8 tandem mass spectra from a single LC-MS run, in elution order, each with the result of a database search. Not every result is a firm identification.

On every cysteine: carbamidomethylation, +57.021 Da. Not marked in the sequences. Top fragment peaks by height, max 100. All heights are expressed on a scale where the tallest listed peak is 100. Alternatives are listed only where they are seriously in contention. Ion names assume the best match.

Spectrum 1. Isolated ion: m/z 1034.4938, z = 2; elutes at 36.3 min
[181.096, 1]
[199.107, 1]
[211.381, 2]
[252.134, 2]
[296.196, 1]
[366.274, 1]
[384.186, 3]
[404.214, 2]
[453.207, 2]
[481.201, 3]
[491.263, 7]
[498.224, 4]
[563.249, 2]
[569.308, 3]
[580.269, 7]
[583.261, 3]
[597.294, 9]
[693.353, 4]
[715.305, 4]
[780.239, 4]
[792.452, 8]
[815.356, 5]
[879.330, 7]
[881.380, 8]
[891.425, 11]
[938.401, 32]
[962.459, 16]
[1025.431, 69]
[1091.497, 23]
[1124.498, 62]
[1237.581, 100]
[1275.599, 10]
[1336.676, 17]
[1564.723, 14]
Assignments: 181.096 = internal PT-H2O; 199.107 = internal PT; 384.186 = internal PTAN; 491.263 = y4; 597.294 = internal PTANNV; 715.305 = b7-NH3; 881.380 = y7; 938.401 = y8; 1025.431 = y9; 1124.498 = y10; 1237.581 = y11; 1564.723 = y14
Candidates, best first:
1. FSPTANNVIVSGGW[Dioxidation]DNMVK (prob. 35%)

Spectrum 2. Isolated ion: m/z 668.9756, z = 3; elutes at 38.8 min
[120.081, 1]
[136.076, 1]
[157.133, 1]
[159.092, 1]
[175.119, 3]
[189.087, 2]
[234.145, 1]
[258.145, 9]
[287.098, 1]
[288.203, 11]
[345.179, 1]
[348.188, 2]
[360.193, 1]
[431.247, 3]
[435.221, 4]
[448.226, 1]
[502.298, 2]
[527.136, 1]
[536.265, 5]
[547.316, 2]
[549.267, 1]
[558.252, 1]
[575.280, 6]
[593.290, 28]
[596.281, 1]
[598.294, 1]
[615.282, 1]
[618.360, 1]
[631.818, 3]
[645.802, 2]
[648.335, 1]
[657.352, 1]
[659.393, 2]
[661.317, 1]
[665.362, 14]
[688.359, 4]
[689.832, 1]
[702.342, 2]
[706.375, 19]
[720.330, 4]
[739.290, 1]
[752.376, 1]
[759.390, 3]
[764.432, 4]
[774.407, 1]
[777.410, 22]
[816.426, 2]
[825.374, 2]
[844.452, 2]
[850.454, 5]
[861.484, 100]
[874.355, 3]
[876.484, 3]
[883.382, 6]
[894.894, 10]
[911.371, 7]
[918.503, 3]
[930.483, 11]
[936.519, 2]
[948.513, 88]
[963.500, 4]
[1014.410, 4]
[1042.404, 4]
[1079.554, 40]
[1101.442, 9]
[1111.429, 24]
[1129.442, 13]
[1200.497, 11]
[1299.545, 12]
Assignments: no ion series assigned
Candidates, best first: unassigned

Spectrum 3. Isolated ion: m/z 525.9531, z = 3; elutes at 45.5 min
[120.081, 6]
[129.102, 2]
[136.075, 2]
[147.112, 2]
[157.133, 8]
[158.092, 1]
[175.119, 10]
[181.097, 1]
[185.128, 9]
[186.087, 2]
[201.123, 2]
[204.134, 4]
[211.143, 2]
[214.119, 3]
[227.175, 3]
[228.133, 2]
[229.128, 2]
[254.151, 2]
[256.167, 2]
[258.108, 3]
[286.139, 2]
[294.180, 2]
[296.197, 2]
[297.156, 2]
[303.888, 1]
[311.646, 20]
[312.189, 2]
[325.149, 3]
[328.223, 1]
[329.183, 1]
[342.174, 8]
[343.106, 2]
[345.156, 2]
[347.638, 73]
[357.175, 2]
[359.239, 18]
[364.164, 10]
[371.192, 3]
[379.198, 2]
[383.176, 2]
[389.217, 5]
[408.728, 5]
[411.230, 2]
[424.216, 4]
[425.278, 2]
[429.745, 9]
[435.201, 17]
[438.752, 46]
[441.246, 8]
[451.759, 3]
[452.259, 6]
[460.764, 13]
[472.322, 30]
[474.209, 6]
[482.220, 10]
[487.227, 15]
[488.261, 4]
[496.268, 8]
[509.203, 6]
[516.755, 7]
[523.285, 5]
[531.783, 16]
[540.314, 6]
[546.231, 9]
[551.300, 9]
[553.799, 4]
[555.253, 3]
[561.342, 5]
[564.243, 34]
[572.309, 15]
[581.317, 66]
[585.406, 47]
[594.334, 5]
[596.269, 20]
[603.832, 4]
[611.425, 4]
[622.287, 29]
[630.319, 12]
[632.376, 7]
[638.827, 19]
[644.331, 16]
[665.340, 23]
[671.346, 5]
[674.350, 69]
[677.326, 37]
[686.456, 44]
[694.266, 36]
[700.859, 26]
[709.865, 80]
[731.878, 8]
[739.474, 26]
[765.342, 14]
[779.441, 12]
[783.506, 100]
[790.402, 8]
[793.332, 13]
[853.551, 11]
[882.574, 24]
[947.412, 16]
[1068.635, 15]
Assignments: 157.133 = a2; 158.092 = y1-NH3; 175.119 = y1; 185.128 = b2; 229.128 = y2-NH3; 256.167 = b3; 258.108 = internal AAD; 286.139 = internal ADV; 294.180 = internal PTL-H2O; 312.189 = internal PTL; 328.223 = internal TLI; 357.175 = internal AADV; 359.239 = y3; 371.192 = b4; 425.278 = internal PTLI; 472.322 = y4; 523.285 = b6-H2O; 553.799 = y10++; 585.406 = y5; 594.334 = y11-H2O++; 686.456 = y6; 694.266 = b7; 731.878 = y14++; 765.342 = a8; 783.506 = y7; 793.332 = b8; 882.574 = y8
Candidates, best first:
1. LAADVADVPTLIIAR and a calcium ion in place of two protons (+37.947 Da), position not fixed by the fragments (prob. 90%)

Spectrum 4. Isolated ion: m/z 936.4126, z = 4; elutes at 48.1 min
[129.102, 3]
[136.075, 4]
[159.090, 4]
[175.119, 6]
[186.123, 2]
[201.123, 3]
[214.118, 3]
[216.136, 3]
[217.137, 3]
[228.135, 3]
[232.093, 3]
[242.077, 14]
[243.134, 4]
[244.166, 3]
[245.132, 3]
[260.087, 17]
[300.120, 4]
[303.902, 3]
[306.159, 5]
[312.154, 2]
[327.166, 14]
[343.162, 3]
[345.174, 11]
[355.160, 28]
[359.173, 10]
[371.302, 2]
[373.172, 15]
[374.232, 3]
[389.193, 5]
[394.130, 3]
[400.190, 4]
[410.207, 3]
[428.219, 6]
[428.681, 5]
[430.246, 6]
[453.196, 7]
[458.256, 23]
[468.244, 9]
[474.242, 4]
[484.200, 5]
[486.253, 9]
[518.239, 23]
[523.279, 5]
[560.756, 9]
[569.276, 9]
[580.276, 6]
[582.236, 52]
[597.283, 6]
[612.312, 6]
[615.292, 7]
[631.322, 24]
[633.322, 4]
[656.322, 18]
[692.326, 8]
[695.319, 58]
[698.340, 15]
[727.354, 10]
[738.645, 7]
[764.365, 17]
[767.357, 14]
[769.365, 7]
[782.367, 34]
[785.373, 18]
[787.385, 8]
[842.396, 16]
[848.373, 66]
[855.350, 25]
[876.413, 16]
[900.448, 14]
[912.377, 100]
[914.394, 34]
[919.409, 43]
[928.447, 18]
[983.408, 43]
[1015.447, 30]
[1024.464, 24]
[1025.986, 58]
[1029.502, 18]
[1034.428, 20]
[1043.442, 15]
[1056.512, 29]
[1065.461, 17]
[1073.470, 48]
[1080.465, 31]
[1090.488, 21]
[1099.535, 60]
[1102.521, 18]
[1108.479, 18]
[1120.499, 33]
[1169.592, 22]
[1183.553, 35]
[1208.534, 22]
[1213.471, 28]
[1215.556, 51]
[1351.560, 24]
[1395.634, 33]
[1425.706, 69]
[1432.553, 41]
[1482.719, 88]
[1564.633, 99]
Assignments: 136.075 = immonium Y; 159.090 = immonium W; 175.119 = y1; 232.093 = a3; 242.077 = b3-H2O; 260.087 = b3; 300.120 = internal PDS; 306.159 = y2; 345.174 = a4; 355.160 = b4-H2O; 373.172 = b4; 389.193 = y3-CH4SO; 453.196 = y3; 458.256 = a5; 468.244 = b5-H2O; 486.253 = b5; 518.239 = y4-CH4SO; 582.236 = y4; 597.283 = b6-H2O; 615.292 = b6; 631.322 = y5-CH4SO; 656.322 = internal PDSKLD; 695.319 = y5; 764.365 = b14++; 848.373 = y7-CH4SO; 855.350 = y6; 912.377 = y7; 919.409 = y8-CH4SO; 983.408 = y8; 1183.553 = b22++; 1213.471 = y10
Candidates, best first:
1. N[Deamidated]GSIIEPDSKLDWAANLSHQMGYDDAGCIEM[Oxidation]MR picked at isotope +1 (prob. 90%)

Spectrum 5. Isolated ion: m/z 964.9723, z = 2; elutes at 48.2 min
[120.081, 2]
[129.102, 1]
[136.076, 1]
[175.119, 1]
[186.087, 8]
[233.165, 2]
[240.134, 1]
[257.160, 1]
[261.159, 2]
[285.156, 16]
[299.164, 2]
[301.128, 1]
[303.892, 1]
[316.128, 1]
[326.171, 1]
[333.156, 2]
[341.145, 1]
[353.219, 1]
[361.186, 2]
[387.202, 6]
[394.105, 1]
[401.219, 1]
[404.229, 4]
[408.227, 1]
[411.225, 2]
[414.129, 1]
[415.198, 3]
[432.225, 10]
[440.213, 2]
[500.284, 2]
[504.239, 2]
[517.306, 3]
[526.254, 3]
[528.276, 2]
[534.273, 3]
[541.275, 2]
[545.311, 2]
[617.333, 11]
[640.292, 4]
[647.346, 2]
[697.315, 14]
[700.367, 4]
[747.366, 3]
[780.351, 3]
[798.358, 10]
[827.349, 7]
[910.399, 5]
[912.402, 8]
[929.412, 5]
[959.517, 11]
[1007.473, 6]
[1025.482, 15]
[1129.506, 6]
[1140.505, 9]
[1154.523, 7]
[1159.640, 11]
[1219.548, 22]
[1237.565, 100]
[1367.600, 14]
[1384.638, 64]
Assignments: 120.081 = immonium F; 129.102 = y1-H2O; 136.076 = immonium Y; 186.087 = b2; 233.165 = internal FI-CO; 257.160 = a3; 261.159 = internal FI; 285.156 = b3; 326.171 = internal PDL; 361.186 = internal NVF; 404.229 = a4; 408.227 = internal FIF; 411.225 = y3; 415.198 = b4-NH3; 432.225 = b4; 440.213 = internal PDLN; 504.239 = y9-H2O++; 526.254 = y4; 528.276 = b5-NH3; 545.311 = b5; 640.292 = y5; 697.315 = y6; 780.351 = y7-H2O; 798.358 = y7; 912.402 = y8; 1007.473 = y9-H2O; 1025.482 = y9; 1140.505 = y10; 1219.548 = y11-H2O; 1237.565 = y11; 1367.600 = y12-NH3; 1384.638 = y12
Candidates, best first:
1. ANVFIFPDLNTGNN[Deamidated]TYK (prob. 90%)
2. ANVFIFPDLNTGN[Deamidated]NTYK (prob. 5%)
Same sequence; the site is what is uncertain.
Precursor error: -0.8 ppm; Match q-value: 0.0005

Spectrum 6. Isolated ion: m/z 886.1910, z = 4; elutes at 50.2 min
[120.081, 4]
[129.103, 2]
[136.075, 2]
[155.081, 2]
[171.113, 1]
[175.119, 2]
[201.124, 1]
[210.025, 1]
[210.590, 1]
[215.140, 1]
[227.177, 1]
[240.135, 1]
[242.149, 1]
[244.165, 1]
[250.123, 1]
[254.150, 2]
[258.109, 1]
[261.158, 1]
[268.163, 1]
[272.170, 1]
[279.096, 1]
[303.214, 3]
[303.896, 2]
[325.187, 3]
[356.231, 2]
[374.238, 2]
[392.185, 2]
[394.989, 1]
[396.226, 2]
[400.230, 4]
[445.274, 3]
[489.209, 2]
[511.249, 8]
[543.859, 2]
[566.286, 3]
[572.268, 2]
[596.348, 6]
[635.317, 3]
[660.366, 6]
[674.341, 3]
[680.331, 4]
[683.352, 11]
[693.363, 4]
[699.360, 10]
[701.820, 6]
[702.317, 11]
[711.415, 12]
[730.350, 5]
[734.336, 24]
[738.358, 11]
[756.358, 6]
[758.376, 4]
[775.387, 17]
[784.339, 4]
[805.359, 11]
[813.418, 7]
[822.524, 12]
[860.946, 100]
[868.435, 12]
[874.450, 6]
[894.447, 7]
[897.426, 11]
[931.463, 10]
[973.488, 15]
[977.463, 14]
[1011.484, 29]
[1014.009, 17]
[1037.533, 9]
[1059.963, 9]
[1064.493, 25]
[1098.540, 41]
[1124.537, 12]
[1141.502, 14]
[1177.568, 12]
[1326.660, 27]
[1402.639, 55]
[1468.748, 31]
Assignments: 120.081 = immonium F; 129.103 = y1-H2O; 136.075 = immonium Y; 155.081 = internal PG; 171.113 = internal VA; 201.124 = internal IS; 242.149 = internal VAA; 254.150 = internal PGV; 258.109 = internal AAD; 261.158 = internal LF; 279.096 = internal YD; 325.187 = internal PGVA; 356.231 = y3-H2O; 374.238 = y3; 396.226 = internal PGVAA; 445.274 = y4; 511.249 = internal PGVAAD; 635.317 = b11-H2O++; 660.366 = y6; 699.360 = y13++; 701.820 = b12++; 758.376 = b13++; 775.387 = y7; 784.339 = b7; 874.450 = y8; 897.426 = b8; 931.463 = y19-H2O++; 1011.484 = b9; 1014.009 = y20++; 1064.493 = b20-NH3++; 1098.540 = y10; 1124.537 = b10; 1326.660 = y12; 1402.639 = b12; 1468.748 = y14
Candidates, best first:
1. MNSQVSHLNLYDLFGTPGVAADISHVN[Deamidated]TNAQVK (prob. 85%)
Precursor error: +1.2 ppm; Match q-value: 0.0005

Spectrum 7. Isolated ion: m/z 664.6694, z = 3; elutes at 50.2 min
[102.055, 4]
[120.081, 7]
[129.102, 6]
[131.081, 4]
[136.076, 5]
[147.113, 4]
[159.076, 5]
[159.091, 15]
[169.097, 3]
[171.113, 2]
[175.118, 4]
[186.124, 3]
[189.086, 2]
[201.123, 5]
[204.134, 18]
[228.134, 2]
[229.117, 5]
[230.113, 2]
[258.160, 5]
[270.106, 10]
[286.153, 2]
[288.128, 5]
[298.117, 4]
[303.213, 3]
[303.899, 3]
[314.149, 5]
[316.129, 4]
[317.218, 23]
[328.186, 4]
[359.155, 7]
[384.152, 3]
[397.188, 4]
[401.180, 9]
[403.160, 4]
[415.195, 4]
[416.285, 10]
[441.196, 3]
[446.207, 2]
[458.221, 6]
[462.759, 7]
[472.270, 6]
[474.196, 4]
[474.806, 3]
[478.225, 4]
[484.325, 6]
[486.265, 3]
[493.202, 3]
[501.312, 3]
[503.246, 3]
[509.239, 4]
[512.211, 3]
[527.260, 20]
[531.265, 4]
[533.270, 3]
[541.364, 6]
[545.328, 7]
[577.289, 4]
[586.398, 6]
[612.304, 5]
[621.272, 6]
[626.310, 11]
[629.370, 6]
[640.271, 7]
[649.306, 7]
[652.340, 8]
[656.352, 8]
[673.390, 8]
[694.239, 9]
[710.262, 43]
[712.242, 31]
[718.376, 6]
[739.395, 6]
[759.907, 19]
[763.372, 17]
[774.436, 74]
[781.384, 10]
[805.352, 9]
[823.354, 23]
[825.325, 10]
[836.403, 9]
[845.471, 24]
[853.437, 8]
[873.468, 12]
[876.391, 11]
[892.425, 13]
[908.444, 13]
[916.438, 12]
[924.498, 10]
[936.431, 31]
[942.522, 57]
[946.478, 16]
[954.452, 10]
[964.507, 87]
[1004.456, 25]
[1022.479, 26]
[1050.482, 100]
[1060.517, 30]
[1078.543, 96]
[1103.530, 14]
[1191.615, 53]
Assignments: 102.055 = immonium E; 129.102 = y1-H2O; 131.081 = a2; 147.113 = y1; 159.076 = b2; 159.091 = immonium W; 186.124 = y2-H2O; 204.134 = y2; 270.106 = b3-H2O; 317.218 = y3; 328.186 = y6-H2O++; 359.155 = internal TQE; 397.188 = internal EWV-H2O; 403.160 = internal SEW; 415.195 = internal EWV; 416.285 = y4; 458.221 = internal TQEV; 462.759 = y9-H2O++; 474.196 = b4; 478.225 = internal D[Cation:Na]IIN; 545.328 = y5; 626.310 = internal PATQEV; 656.352 = y6-NH3; 673.390 = y6; 759.907 = y14++; 774.436 = y7; 805.352 = b7-H2O; 823.354 = b7; 845.471 = y8; 908.444 = a8; 936.431 = b8; 942.522 = y9; 1050.482 = b9
Candidates, best first:
1. ASEWVDIINPATQEVLGK and a sodium ion in place of a proton (+21.982 Da), position not fixed by the fragments (prob. 90%)

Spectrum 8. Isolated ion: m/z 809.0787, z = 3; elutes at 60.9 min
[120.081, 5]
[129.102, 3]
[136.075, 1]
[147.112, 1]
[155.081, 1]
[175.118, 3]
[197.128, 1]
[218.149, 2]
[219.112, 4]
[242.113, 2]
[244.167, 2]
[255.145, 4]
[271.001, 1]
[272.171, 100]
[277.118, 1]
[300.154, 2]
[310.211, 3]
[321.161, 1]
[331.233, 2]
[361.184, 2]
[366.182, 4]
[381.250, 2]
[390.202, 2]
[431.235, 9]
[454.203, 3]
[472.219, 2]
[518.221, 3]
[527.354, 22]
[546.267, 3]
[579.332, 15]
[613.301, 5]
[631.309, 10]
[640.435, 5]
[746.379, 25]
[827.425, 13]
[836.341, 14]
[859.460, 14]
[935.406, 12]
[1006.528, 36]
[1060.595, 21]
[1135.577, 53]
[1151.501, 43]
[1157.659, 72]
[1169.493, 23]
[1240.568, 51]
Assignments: 120.081 = immonium F; 129.102 = a2; 147.112 = y1; 218.149 = y2; 242.113 = internal PGS; 310.211 = internal LPV; 331.233 = y3; 381.250 = internal PVIA; 390.202 = internal FEL; 518.221 = internal PGSFE; 527.354 = y5; 579.332 = y11++; 631.309 = internal PGSFEL; 640.435 = y6; 836.341 = b8; 935.406 = b9; 1060.595 = y10; 1151.501 = b11-H2O; 1157.659 = y11; 1169.493 = b11
Candidates, best first:
1. GVAENDIDVFSVPGSFELPVIAK with a sodium ion in place of a proton (+21.982 Da) (unlocalised) (prob. 40%)

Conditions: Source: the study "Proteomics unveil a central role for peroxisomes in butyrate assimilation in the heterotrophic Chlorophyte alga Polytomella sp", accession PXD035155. The analysed material came from Polytomella sp. SAG 198.80. Sample conditions: strain: SAG 198.80; material: cells; medium: HBP medium with butyrate (1 gC/L); time: exponential growth phase. Enzymatic digestion was performed using trypsin. Recorded on Q Exactive HF.